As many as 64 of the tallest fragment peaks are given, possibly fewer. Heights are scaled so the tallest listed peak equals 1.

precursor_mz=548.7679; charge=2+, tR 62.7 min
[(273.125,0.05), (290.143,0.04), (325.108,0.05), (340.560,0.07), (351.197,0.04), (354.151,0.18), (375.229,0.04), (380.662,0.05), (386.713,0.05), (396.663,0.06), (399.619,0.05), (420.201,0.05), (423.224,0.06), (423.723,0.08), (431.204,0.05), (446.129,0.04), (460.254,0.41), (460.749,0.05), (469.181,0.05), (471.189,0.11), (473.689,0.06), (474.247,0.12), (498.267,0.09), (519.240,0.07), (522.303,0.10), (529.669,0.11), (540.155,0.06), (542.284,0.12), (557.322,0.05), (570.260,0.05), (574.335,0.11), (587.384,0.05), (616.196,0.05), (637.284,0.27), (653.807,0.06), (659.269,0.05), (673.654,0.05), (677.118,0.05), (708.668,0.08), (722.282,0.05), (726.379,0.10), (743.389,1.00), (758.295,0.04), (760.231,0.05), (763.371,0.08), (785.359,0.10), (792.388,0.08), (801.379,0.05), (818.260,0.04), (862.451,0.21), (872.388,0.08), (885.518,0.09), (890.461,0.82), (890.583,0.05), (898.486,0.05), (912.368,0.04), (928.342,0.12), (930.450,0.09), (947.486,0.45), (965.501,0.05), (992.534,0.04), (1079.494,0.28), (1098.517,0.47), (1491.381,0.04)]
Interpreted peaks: {"354.151": "y3", "637.284": "y5", "460.254": "b4", "557.322": "b5", "743.389": "b6", "890.461": "b7", "947.486": "b8", "474.247": "b8(2+)", "930.450": "b8-NH3", "431.204": "int. FPW"}
Proposed sequence: KPSFPWFGM
ID confidence: 0.99
Molecular formula: C55H73N11O11S; Calculated mass: 1095.5212 Da; Precursor mass error: +0.1 ppm; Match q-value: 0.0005; Species: Homo sapiens

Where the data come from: Sample origin: Homo sapiens. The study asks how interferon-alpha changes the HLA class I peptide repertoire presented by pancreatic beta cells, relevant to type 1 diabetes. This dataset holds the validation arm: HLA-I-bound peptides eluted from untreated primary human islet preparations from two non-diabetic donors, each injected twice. Sample conditions: material: pancreatic islets; clinical group: non-diabetic donor; treatment: none (untreated); extract: HLA class I-bound peptides (W6/32 immunoprecipitation). Prep note: protease digestion skipped. Instrument of acquisition: timsTOF SCP.